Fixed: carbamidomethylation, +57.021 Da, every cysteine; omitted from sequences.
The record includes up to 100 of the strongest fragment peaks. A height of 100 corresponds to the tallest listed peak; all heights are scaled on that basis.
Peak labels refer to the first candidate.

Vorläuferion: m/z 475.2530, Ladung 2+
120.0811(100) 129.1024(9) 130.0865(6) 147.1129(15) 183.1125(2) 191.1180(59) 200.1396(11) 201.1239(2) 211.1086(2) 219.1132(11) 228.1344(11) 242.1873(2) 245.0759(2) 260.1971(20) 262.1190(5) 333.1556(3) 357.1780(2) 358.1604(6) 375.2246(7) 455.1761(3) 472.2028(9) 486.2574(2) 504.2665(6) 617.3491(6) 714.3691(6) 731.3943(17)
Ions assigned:
120.0811,imm(F)
129.1024,y1-H2O
130.0865,y1-NH3
147.1129,y1
191.1180,a2
200.1396,NL-CO internal
219.1132,b2
228.1344,NL internal
242.1873,y2-H2O
245.0759,ED internal
260.1971,y2
262.1190,FN internal
333.1556,b3
357.1780,NLE internal
358.1604,LED internal
375.2246,y3
472.2028,NLED internal
486.2574,y4-H2O
504.2665,y4
617.3491,y5
714.3691,y6-NH3
731.3943,y6
Matches:
1. AFNLEDIK | 0.99
Formula: C43H68N10O14
Share of listed intensity explained: 97%
Cleavages seen: 6 of 7
Precursor neutral mass: 948.491 Da

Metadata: The sample was digested using trypsin. Which instrument? Q Exactive.